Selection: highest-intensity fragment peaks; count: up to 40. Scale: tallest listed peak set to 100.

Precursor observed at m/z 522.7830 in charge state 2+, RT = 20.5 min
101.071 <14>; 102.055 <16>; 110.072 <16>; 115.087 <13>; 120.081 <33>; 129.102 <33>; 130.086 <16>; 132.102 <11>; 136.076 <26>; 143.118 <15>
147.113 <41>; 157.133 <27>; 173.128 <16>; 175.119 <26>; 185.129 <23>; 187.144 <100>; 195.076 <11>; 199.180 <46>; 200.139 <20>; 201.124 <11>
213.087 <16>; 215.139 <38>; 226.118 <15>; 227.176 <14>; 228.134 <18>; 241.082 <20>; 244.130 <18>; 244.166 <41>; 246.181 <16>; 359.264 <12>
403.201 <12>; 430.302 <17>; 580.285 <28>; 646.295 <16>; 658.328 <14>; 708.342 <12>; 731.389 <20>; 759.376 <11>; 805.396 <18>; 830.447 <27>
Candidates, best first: {"EEENLALVK": "high, 99%"}
Calculated mass: 1043.5499 Da | Precursor mass error: +1.5 ppm | Matched intensity: 19% | Backbone bonds with an ion: 4 of 8 | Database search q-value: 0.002 | Observed mass: 1043.551 Da | Residues whose order the peaks leave open: E1-L5
Assignments: [(147.11, "y1"), (246.18, "y2"), (359.26, "y3"), (430.30, "y4"), (129.10, "y1-H2O"), (130.09, "y1-NH3"), (241.08, "b2-H2O"), (102.06, "a1")]

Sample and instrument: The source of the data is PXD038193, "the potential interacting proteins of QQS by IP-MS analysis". The sample comes from Arabidopsis thaliana. Experimental condition: material: anthers; time: flower stage 12-15; genotype: QQS overexpression (35S:QQS-Flag); extract: anti-FLAG immunoprecipitation. The proteins underwent trypsin digestion. How were the spectra acquired? On LTQ, using HCD.